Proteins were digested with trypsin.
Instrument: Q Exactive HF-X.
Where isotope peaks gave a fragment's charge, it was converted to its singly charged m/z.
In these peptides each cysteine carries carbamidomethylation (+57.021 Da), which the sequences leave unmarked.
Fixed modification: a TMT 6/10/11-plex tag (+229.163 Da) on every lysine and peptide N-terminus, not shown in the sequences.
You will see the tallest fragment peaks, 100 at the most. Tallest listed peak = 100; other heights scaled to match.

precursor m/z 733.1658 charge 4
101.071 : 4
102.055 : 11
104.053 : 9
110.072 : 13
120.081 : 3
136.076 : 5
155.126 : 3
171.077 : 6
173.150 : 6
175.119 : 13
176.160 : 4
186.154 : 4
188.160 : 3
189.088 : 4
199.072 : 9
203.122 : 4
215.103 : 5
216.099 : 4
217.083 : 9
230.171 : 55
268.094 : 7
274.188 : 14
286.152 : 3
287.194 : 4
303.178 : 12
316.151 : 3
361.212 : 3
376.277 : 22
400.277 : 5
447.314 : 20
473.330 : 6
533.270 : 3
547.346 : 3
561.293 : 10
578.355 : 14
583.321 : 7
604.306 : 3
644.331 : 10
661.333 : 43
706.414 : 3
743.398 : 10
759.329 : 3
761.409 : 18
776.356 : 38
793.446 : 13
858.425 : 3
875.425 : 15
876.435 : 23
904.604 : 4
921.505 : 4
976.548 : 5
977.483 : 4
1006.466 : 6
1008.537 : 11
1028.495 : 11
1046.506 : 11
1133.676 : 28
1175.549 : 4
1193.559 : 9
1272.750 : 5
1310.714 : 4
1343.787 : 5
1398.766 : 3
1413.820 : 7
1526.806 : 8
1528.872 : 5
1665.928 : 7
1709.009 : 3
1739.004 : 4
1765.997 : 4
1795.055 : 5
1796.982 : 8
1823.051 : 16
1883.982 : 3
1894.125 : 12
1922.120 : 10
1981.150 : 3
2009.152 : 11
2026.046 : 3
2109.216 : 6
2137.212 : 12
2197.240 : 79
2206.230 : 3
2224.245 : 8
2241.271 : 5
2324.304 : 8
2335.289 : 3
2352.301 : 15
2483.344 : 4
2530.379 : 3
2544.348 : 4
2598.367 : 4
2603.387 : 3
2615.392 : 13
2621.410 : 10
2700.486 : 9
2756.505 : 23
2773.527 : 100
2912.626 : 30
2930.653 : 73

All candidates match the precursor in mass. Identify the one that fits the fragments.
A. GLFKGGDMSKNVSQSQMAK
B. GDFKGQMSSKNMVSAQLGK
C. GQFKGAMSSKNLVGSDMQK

Option A.

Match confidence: 99%
Labelled peaks: 101.07: imm. Q; 104.05: imm. M; 120.08: imm. F; 230.17: intact tag; 287.19: b1; 376.28: y1; 400.28: b2; 447.31: y2; 547.35: b3; 578.36: y3; 706.41: y4; 793.45: y5; 904.60: b4; 921.51: y6; 1008.54: y7; 1133.68: b7; 1665.93: y11; 1709.01: b10; 1795.06: a11; 1796.98: y12; 1823.05: b11; 1894.13: a12; 1922.12: b12; 1981.15: a13; 2009.15: b13; 2026.05: y15; 2109.22: a14; 2137.21: b14; 2206.23: b15-H2O; 2224.25: b15; 2324.30: a16; 2335.29: b16-NH3; 2352.30: b16; 2483.34: b17; 2530.38: y17